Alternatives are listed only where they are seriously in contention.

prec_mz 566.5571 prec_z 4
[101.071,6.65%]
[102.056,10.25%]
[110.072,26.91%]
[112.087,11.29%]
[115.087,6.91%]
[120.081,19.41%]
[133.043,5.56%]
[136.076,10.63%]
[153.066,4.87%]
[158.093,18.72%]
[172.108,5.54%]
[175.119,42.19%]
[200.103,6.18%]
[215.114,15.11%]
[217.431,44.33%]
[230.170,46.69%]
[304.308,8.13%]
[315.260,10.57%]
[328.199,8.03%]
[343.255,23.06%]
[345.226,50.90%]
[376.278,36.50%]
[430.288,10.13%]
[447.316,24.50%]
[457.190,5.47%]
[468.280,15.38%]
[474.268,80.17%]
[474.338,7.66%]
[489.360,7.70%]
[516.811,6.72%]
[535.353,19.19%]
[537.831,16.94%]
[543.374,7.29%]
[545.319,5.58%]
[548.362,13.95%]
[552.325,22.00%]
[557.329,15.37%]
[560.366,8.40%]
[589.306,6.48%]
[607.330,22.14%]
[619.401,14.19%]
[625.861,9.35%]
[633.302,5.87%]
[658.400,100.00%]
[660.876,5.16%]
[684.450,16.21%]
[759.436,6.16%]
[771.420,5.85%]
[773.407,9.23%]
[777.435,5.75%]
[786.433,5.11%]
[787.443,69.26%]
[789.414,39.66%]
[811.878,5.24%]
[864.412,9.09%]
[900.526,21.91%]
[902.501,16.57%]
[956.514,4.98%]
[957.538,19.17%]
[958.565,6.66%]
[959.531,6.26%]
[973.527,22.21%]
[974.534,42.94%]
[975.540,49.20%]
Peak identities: 376.278 = y1 | 447.316 = y2 | 548.362 = y3 | 619.401 = y4 | 684.450 = b4 | 468.280 = b6^2+ | 516.811 = b7^2+ | 552.325 = b8^2+ | 625.861 = b9^2+ | 430.288 = a2 | 543.374 = a3 | 102.056 = E immonium | 110.072 = H immonium | 120.081 = F immonium | 133.043 = C(cam) immonium | 230.170 = whole tag
Best candidate: [+229.1629]-VELLHNPAFC[+57.0215]SM[+15.9949]ATAK[+229.1629]
Confidence: 99%
Competing matches: none found
Monoisotopic mass: 2262.1906 Da
Precursor error: +3.8 ppm
Intensity explained: 24%
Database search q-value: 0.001
From protein: Complement C3 (C3, P01026)
Location: 864-879
Organism: Rattus norvegicus
Observed mass: 2262.199 Da
Order not fixed by the main ion series: V1-L4, H5-N6, C10-M12
Probably co-isolated: [+229.1629]-LSLDELGR (2+, m/z 566.33): 175.119 = y1 | 345.226 = y3 | 474.268 = y4 | 658.400 = b4 | 787.443 = b5 | 789.414 = y7 | 900.526 = b6

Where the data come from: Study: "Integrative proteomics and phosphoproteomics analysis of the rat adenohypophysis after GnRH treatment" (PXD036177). Species sampled: Rattus norvegicus. The digest was prepared with trypsin. The fragmentation method was HCD, and the measurements were made on Q Exactive HF.